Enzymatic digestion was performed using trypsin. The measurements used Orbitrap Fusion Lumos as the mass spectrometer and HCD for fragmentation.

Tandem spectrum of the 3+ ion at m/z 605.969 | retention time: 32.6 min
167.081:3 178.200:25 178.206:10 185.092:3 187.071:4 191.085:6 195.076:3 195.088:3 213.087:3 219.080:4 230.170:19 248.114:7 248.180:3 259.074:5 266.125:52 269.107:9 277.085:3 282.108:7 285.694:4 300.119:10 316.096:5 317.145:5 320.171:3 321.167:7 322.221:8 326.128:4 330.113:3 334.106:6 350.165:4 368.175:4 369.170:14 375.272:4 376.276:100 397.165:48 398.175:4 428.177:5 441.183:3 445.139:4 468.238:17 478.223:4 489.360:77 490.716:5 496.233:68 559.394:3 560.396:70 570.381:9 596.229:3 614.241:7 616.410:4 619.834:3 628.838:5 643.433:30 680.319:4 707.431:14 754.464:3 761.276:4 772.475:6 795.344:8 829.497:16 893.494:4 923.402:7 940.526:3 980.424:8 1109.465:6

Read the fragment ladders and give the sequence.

With a charge of 3+, the precursor at m/z 605.969 amounts to 1814.885 Da as a neutral molecule.

y series, C-terminal residue first, counted from water plus a proton (19.018):
y1 376.276: +357.258 = K(+229.16)
y2 489.360: +113.084 = L/I
y3 560.396: +71.036 = A
y4 707.431: +147.035 = M(+15.99)
y? 893.494: +186.063 = a gap, perhaps W, or A + D, or E + G
Delta mass, final y ion to intact peptide (MH+): 922.40 = an unread stretch

Stepping through the b ions from the N-terminus, beginning from a proton (1.007):
b? 266.125: +265.118 = a gap, perhaps H + Q
b? 397.165: +131.040 = M
b? 496.233: +99.068 = V
b? 680.319: +184.086 = a gap, perhaps P + S
b? 795.344: +115.025 = D
b? 923.402: +128.058 = Q
b? 980.424: +57.022 = G
b? 1109.465: +129.041 = E

The steps fix [265.118 Da]MV[184.086 Da]DQGEM(+15.99)ALK(+229.16), where a mass stands for residues that they leave open. Read L as L or I.

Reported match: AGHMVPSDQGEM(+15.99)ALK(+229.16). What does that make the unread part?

AGH accounts for the 265.118 gap (calc. 265.117).
PS accounts for the 184.086 gap (calc. 184.085).
The peptide's calculated mass is 1814.886 Da.

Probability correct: 0.99
Matched peaks:
167.08 PS-H2O internal
185.09 PS internal
187.07 GE internal
191.09 M(+15.99)A-CO internal
195.09 GH internal
219.08 M(+15.99)A internal
230.17 intact tag
248.11 b3-H2O
259.07 EM(+15.99)-H2O internal
266.13 b3
269.11 HM internal
277.09 EM(+15.99) internal
282.11 PSD-H2O internal
300.12 PSD internal
316.10 GEM(+15.99)-H2O internal
326.13 GHM internal
334.11 GEM(+15.99) internal
368.18 HMV internal
369.17 a4
376.28 y1
397.17 b4
398.18 b8²⁺
428.18 PSDQ internal
468.24 a5
478.22 b5-H2O
489.36 y2
490.72 b10²⁺
496.23 b5
560.40 y3
614.24 PSDQGE internal
643.43 y4-CH4SO
680.32 b7
707.43 y4
772.48 y5-CH4SO
795.34 b8
829.50 y6-CH4SO
893.49 y6
923.40 b9
980.42 b10
1109.47 b11